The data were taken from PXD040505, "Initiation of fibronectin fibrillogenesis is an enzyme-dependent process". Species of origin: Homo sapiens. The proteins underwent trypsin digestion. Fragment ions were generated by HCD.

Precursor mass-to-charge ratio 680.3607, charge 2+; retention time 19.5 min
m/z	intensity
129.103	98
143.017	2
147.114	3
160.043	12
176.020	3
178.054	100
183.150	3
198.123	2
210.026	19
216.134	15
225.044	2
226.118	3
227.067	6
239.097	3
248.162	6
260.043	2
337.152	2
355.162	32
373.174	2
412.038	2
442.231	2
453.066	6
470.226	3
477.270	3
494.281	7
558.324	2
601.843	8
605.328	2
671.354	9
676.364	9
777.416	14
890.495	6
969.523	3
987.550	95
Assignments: y1 +K 147.114, y2 +T 248.162, y4 +QT 477.270, y5 +Q 605.328, y6 +A 676.364, y7 +T 777.416, y8 +L 890.495, y9 +P 987.550, y9^2 494.281, y10^2 +K 558.324, y11^2 +S 601.843, b3 +(fo)-ESK 373.174, b4 +P 470.226, b8^2 442.231, y1-18 129.103, b2-18 227.067, b3-18 355.162, parent-18^2 671.354, int SK-18 198.123, int SK 216.134
Proposed sequence: (fo)-ESKPLTAQQTTK
Reliability: 85%
Molecular formula: C57H98N16O22; Monoisotopic mass: 1358.7042 Da; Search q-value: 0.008; Protein: Fibronectin (FN1, P02751); Residues: 985-996; Residues whose order the peaks leave open: Q9-T10